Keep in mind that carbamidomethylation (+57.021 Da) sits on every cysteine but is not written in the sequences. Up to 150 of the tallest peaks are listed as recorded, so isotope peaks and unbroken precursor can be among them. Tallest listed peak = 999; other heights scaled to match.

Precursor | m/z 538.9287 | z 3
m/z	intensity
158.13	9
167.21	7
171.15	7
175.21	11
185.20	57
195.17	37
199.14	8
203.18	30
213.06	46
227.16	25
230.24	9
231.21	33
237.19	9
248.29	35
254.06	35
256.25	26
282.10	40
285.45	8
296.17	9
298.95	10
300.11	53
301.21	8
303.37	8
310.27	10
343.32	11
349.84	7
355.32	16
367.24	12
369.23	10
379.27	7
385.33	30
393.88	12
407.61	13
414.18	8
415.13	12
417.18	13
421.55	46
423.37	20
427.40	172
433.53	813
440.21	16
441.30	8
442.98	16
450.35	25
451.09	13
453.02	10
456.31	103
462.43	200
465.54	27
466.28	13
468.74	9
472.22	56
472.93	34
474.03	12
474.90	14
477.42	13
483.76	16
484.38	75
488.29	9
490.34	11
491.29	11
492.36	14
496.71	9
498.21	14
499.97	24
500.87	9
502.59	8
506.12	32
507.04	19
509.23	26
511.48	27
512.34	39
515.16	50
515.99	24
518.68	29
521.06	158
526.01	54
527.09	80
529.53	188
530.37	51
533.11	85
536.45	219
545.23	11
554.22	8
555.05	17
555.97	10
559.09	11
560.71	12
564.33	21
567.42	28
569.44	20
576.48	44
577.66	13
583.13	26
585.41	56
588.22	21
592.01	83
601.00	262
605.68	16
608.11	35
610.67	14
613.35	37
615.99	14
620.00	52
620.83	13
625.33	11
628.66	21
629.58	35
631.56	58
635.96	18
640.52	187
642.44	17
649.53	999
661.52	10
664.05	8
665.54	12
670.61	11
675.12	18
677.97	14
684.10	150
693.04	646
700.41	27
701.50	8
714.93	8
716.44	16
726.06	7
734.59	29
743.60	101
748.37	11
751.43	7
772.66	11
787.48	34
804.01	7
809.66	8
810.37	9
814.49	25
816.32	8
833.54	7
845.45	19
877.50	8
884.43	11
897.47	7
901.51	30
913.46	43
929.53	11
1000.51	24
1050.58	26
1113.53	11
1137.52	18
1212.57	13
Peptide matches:
1) ETSPEQRSSEVHTK | firm, 99%
Molecular formula: C65H107N21O27; Calculated monoisotopic mass: 1613.7645 Da; Precursor mass error: -0.2 ppm; Matched intensity: 60%; Bond coverage: 11 of 13; Protein: Desmin (DES, A0A6J0THG0); Residues: 422-435; Precursor neutral mass: 1613.764 Da; Residues whose order the peaks leave open: V11-H12, T13-K14
Peak assignments: 649.53 = y11^2 | 433.53 = y11^3 | 693.04 = y12^2 | 601.00 = y10^2 | 536.45 = y9^2 | 462.43 = y12^3 | 640.52 = y11-18^2 | 427.40 = y11-18^3 | 684.10 = y12-18^2 or b12^2 | 743.60 = y13^2 | 533.11 = parent-18^3 | 592.01 = y10-18^2 | 484.38 = y4 | 472.22 = y8^2 | 300.11 = b3-18 | 213.06 = b2-18 | 613.35 = y5 | 248.29 = y2 | 787.48 = y7 | 203.18 = a2 | 700.41 = y6 | 701.50 = y6 isotope

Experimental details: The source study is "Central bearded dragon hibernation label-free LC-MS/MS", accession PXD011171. The material is from Pogona vitticeps. The enzyme used for digestion was trypsin. The peptides were measured on Orbitrap Fusion Lumos. MS2 resolution: low (0.5 m/z tolerance).